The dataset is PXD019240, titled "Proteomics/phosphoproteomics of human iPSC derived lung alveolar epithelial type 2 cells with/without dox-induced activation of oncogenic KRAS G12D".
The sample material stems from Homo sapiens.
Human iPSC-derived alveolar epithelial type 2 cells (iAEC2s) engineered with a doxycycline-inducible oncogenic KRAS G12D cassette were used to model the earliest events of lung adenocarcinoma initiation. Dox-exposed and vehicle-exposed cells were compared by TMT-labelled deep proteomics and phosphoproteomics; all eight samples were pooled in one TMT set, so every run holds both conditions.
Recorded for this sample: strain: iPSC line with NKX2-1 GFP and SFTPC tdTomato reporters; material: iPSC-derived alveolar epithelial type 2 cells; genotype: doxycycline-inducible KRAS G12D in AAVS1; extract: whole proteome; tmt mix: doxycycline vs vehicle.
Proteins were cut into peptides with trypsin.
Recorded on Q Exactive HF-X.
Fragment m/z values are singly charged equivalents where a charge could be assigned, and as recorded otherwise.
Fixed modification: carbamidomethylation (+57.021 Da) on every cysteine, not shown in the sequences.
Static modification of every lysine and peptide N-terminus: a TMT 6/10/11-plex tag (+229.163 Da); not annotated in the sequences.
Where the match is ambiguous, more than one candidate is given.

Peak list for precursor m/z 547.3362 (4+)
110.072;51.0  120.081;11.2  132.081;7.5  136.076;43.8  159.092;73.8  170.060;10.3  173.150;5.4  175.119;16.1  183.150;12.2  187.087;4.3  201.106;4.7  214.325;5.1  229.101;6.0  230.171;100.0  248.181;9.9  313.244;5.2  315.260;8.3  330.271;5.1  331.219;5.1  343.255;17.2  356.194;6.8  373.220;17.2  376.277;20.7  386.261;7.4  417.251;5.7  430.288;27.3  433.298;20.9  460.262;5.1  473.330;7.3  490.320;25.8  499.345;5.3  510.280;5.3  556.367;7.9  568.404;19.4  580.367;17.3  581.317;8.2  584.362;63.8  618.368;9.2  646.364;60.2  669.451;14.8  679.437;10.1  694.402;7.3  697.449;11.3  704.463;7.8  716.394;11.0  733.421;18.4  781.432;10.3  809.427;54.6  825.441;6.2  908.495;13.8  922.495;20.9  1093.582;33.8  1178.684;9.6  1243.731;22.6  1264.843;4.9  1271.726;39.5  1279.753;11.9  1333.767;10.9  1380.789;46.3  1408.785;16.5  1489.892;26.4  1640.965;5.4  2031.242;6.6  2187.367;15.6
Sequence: LSPGIPLKPMLAHPTR
ID confidence: 99%
Modified residues: only the fixed ones; Formula: C95[13C]8H174N24[15N]2O23S; Cleavages seen: 12 of 15; Precursor neutral mass: 2185.316 Da; Stretches of unproven order: P3-G4, P6-L7, P14-T15
Assigned peaks:
110.072 → imm. H
175.119 → y1
230.171 → tag ion
315.260 → a1
343.255 → b1
356.194 → y3-17
373.220 → y3
430.288 → b2
499.345 → a3
510.280 → y4
556.367 → a4
568.404 → int PLK
581.317 → y5
584.362 → b4
669.451 → a5
679.437 → b5-18
694.402 → y6
697.449 → b5
825.441 → y7
922.495 → y8
1264.843 → b8
1279.753 → y9
1489.892 → y11